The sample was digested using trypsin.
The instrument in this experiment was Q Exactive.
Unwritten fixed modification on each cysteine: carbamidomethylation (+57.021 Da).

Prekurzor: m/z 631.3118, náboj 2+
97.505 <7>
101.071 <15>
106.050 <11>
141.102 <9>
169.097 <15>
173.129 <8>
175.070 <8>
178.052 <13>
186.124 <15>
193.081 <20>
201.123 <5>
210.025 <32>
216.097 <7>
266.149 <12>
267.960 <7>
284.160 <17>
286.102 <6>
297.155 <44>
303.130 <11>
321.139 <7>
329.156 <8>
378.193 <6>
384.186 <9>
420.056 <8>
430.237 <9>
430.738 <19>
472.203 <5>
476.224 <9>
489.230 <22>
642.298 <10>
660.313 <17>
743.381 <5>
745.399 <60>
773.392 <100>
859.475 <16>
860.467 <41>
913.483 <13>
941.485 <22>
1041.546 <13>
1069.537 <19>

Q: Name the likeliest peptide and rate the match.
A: RGDFPSLPAQSS [99%]

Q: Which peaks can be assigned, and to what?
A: b7 at 773.392 | a7 at 745.399 | int. PAQ at 297.155 | y5 at 489.230 | b9 at 941.485 | y2 at 193.081 | b10 at 1069.537 | b6 at 660.313 | immonium Q at 101.071 | int. PA at 169.097 | a9 at 913.483 | a10 at 1041.546 | y3-H2O at 303.130 | y1 at 106.050 | b6-H2O at 642.298 | int. PAQS at 384.186 | b4 at 476.224 | int. PA-CO at 141.102 | y2-H2O at 175.070 | b3 at 329.156 | int. SL-CO at 173.129 | int. QS at 216.097 | y3 at 321.139 | b7-H2O^2+ at 378.193 | y5-NH3 at 472.203 | int. SL at 201.123

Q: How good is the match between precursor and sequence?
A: The expected m/z is 631.3122, making the error -0.6 ppm.

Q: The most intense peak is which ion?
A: That peak, m/z 773.392, is b7: the first 7 residues (RGDFPSL), charge 1+.

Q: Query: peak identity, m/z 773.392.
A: Peak at m/z 773.392, assigned b7: the first 7 residues (RGDFPSL), charge 1+.